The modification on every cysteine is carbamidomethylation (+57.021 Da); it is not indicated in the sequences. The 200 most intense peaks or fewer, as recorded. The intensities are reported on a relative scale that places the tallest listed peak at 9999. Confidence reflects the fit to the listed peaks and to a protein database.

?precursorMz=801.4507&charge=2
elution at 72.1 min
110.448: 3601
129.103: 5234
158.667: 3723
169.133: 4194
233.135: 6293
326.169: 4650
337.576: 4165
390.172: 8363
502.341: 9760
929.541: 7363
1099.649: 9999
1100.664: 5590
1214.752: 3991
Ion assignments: 502.34 = y4 | 929.54 = y8 | 1099.65 = y10 +GL | 390.17 = b3 +M(ox)LE | 326.17 = b3-CH4SO | 233.14 = a2
Possible sequences:
#1 M(ox)LELGLKPSDILTR, probability 0.90
Matched intensity: 60% | Backbone bonds with an ion: 4 of 13 | Protein match: Dihydroxy-acid dehydratase (ilvD, Q04I44) | Location: 244-257 | Taxon: Streptococcus pneumoniae | Stretches of unproven order: M1-E3, G5-L6, K7-D10, I11-R14

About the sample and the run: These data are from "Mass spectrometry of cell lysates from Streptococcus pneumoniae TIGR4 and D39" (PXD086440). Species listed for the study: Streptococcus pneumoniae TIGR4 and Streptococcus pneumoniae D39. Sample details: strain: D39; genotype: wild type; material: cell lysate; extract: size-exclusion fractions 4-5, >10 kDa, SDS-PAGE band. Proteins were proteolysed with trypsin. Recorded on Q Exactive HF.